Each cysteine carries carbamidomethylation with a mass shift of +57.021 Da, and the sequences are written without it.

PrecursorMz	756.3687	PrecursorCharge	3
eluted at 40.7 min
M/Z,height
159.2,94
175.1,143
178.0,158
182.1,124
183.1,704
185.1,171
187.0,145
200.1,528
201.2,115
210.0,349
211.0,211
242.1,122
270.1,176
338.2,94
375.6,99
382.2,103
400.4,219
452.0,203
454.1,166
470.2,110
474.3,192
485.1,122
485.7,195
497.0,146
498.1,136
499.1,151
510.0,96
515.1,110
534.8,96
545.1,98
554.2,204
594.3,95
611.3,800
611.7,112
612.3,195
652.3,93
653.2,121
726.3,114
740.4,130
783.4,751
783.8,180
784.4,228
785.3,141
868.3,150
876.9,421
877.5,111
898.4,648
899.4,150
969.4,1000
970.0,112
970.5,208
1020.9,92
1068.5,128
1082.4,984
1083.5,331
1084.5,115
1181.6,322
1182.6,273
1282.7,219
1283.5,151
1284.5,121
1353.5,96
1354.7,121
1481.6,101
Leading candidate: QVEGTPSSQATVLAN[Deamidated]GDHGIER
Reliability: 0.98
Chemical formula: C93H151N29O37
Calculated monoisotopic mass: 2266.0826 Da
Mass error: +0.8 ppm
Matched intensity: 57%
Bond coverage: 14 of 21
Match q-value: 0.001
Labelled peaks:
mz,ion
175.1,y1
200.1,a2
210.0,b2-H2O
452.0,y13+++
474.3,y4
534.8,b11-H2O++
594.3,b6-H2O or y5-NH3
611.3,y5
726.3,y6
783.4,y7
876.9,y17++
898.4,y8
899.4,y8 isotope
969.4,y9
1020.9,y20++
1068.5,b11-H2O
1082.4,y10
1083.5,y10 isotope
1181.6,y11
1182.6,y11 isotope
1282.7,y12
1283.5,y12 isotope
1353.5,y13
1481.6,y14

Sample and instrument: The peptides result from digestion with trypsin. The technique used to fragment the peptides was HCD. Fragment m/z values are accurate only to about 0.5.